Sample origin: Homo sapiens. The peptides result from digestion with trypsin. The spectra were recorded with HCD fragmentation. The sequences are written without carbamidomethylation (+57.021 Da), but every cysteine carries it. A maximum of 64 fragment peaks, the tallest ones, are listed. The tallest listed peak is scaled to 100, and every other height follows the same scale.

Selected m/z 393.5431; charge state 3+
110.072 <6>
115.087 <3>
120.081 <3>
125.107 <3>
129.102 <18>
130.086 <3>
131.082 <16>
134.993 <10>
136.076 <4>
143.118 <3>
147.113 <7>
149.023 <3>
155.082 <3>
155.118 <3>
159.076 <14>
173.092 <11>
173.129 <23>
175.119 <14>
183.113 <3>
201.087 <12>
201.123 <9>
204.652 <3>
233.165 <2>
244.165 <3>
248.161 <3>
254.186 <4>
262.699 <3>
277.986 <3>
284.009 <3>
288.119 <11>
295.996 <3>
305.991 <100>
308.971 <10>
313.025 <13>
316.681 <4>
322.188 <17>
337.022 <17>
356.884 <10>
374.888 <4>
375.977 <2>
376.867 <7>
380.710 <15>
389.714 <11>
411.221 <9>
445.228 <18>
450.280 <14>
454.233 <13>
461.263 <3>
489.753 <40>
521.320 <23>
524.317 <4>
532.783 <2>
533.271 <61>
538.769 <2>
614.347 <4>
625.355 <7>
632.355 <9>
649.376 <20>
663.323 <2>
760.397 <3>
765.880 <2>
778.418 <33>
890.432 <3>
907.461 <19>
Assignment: LSAEEQAKFR, very strong
Modifications: none
Elemental formula: C51H83N15O17
Share of listed intensity explained: 59%
Backbone bonds with an ion: 9 of 9
Source protein: Paired amphipathic helix protein Sin3a (SIN3A, Q96ST3)
Fragment annotation:
immonium F: 120.081
SA-CO internal: 131.082
SA internal: 159.076
AE-CO internal: 173.092
a2: 173.129
y1: 175.119
b2-H2O: 183.113
AE internal: 201.087
b2: 201.123
a3: 244.165
SAE internal: 288.119
y5-NH3++: 316.681
y2: 322.188
y6-H2O++: 380.710
y6++: 389.714
y7-H2O++: 445.228
y3: 450.280
y7++: 454.233
y8++: 489.753
y4: 521.320
y9++: 533.271
y5-NH3: 632.355
y5: 649.376
y6: 778.418
y7-NH3: 890.432
y7: 907.461